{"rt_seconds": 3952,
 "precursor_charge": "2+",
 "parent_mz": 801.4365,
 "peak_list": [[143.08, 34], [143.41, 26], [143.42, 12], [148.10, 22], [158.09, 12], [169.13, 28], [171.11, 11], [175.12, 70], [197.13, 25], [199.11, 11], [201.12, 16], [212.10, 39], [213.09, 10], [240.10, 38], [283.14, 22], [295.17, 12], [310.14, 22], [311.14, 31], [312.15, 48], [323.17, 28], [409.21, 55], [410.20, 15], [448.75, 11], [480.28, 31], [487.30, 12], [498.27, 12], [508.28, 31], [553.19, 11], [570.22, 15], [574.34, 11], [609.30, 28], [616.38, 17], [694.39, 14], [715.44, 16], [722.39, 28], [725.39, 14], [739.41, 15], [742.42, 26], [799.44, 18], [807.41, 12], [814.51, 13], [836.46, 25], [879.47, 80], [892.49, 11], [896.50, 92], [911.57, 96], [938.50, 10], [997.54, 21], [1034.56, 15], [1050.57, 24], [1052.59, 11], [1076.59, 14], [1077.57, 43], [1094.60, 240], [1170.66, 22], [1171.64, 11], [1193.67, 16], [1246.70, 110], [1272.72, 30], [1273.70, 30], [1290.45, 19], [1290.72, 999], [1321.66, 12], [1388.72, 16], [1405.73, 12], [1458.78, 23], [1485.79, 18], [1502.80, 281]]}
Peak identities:
y13 1290.72
y15 1502.80
y11 1094.60
y9 896.50
y9-NH3 879.47
y1 175.12
b4 409.21
b3 312.15
y11-NH3 1077.57
a5 480.28
b5 508.28
y13-NH3 1273.70
y13-H2O 1272.72
internal PGPA 323.17
a2 169.13
y7 742.42
b2 197.13
internal PDP 310.14
y10 997.54
y8 799.44
y15-NH3 1485.79
y14-NH3 1388.72
y12 1193.67
internal PGPAS 410.20
y7-NH3 725.39
y11-H2O 1076.59
y14 1405.73
y4 487.30
y1-NH3 158.09
y9(2+) 448.75
internal PT 199.11
internal PT-CO 171.11
y5 574.34
internal PD 213.09
Candidates:
#1 [Dimethyl]-APDPVPTPGPASAQLR | 0.90
Formula: C71H116N20O22; Calculated monoisotopic mass: 1600.8573 Da; Backbone bonds with an ion: 12 of 15; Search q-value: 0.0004; From protein: Acyl-CoA (8-3)-desaturase (Fads1, Q920L1); Residues: 2-17; Protein's organism: Mus musculus; Neutral mass: 1600.858 Da; Residues the ladder does not order: P10-A11, A13-L15

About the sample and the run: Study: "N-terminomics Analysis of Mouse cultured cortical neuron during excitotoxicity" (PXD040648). The sample was prepared from Mus musculus. The sample: strain: C57BL/6; material: primary cortical neurons (embryonic, 7 days in vitro); medium: neurobasal medium with B27; extract: N-terminal peptide enrichment (TAILS); fraction: fraction 1. enzyme=trypsin. Which instrument and fragmentation? LTQ Orbitrap and HCD.